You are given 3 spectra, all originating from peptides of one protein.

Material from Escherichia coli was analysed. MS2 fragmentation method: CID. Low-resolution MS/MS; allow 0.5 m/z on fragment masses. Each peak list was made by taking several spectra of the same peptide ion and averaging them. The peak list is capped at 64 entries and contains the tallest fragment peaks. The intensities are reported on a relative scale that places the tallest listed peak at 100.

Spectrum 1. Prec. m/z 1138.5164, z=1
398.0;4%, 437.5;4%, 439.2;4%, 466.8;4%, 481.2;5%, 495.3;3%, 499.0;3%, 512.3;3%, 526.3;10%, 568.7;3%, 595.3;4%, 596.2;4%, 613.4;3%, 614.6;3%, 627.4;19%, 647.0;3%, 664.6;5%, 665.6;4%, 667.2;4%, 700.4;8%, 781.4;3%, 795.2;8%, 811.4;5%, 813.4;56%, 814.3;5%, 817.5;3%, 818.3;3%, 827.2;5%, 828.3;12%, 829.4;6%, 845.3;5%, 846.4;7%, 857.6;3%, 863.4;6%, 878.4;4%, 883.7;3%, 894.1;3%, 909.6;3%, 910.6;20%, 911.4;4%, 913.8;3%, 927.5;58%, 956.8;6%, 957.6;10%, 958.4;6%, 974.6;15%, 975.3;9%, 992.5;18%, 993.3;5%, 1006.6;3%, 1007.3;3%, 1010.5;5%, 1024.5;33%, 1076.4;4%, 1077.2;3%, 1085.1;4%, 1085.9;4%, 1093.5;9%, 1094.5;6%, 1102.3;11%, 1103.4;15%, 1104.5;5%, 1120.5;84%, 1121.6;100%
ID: NPNWTSYEK - 0.99
Fragment matches:
1121.6	precursor-17
1120.5	precursor-18
927.5	y7
813.4	y6
1024.5	y8
627.4	y5
992.5	b8
974.6	b8-18
526.3	y4
814.3	y6 iso1

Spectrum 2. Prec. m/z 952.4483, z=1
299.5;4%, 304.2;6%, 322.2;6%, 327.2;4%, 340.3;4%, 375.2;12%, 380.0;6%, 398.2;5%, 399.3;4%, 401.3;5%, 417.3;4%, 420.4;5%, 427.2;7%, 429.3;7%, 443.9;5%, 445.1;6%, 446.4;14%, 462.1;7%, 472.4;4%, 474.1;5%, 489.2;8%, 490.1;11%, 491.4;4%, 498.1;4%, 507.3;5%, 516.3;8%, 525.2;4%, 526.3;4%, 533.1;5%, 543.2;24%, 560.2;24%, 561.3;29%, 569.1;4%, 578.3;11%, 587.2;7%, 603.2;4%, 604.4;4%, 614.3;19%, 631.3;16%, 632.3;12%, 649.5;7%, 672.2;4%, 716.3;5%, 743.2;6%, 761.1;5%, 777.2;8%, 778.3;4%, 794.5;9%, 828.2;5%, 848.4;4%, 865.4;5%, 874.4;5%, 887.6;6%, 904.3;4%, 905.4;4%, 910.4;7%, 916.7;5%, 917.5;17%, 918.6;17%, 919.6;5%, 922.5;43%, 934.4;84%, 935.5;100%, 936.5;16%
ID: SAYANAAER - 0.99
Fragment matches:
935.5	precursor-17
934.4	precursor-18
543.2	y5-17
560.2	b6-18 or y5
614.3	y6-17
631.3	b7-18 or y6
446.4	y4
375.2	b4-18 or y3
578.3	b6
794.5	y7
489.2	b5-18

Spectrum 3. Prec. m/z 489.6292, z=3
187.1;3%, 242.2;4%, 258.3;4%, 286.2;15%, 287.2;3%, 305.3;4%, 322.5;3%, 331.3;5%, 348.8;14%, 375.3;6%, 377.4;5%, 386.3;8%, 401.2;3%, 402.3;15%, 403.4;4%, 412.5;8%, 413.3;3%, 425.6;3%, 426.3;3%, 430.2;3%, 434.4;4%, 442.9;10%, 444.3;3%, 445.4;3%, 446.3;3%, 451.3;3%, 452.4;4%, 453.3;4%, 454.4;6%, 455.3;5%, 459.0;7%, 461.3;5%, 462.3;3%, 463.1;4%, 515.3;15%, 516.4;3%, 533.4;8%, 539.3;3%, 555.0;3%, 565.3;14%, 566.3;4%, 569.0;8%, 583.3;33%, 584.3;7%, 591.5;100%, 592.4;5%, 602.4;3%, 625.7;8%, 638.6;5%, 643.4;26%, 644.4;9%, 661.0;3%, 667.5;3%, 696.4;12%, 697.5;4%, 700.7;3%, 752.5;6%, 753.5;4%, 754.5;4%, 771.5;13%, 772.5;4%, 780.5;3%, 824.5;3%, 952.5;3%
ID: VWPSILQQIAIAK - 0.99
Fragment matches:
591.5	y11^2
583.3	b5
643.4	y6
402.3	y4
286.2	b2
515.3	y5
565.3	b5-18
348.8	b6^2
771.5	y7
696.4	b6
442.9	y8^2
644.4	y6 iso1
625.7	b11^2
569.0	b10^2
386.3	y7^2
584.3	b5 iso1
331.3	y3
772.5	y7 iso1
697.5	b6 iso1
403.4	y4 iso1
566.3	b5-18 iso1
516.4	y5 iso1
952.5	b8
824.5	b7

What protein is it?
Serine/threonine kinase YeaG (yeaG, P0ACY3).

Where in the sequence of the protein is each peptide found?
SAYANAAER (33-41), VWPSILQQIAIAK (199-211), NPNWTSYEK (571-579).

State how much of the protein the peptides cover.
31 of 644 residues, which is 5%.